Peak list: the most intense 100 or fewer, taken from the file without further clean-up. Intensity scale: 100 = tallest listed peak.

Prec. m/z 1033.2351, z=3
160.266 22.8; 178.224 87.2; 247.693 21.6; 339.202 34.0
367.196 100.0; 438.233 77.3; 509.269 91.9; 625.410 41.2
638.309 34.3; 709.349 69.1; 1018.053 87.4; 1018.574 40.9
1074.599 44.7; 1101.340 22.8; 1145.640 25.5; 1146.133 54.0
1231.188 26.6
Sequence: [Gln->pyro-Glu]-QLAAAAEAVAALPETIQEAVQEVVSPPKKR
Posterior probability: 0.90
Mods: cyclisation to pyroglutamate on the N-terminus
Elemental formula: C137H229N37O44
Calculated mass: 3096.6819 Da
Matched intensity: 75%
Bonds covered: 9 of 29
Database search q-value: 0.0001
Protein match: Cell wall synthesis protein CwsA (cwsA, A0QNF5)
Precursor neutral mass: 3096.683 Da
Residues whose order the peaks leave open: Q1-A4, P13-S25, P26-R30
Matched peaks:
339.202  a4
367.196  b4
438.233  b5
509.269  b6
625.410  y5
638.309  b7
709.349  b8
1018.053  y18^2+
1074.599  y19^2+
1145.640  y21^2+
1146.133  y21^2+ isotope

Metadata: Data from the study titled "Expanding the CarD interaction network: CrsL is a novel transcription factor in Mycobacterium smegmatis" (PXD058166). The sample analysed here came from Mycolicibacterium smegmatis. FLAG pull-downs were used to find interaction partners of the essential transcription factor CarD and of ApeB in Mycobacterium smegmatis. Eluates from CarD-FLAG, ApeB-FLAG and untagged wild-type strains were analysed at exponential and stationary growth phase, one run each. The sample: material: cells; genotype: ApeB-FLAG; treatment: anhydrotetracycline induction; dose: 10 ng/mL anhydrotetracycline; time: stationary phase (24 h); medium: Middlebrook 7H9 with 0.2% glycerol and 0.05% Tween 80; extract: anti-FLAG immunoprecipitation eluate. Digestion was done with trypsin. Recorded with HCD fragmentation (instrument: Orbitrap Fusion Lumos).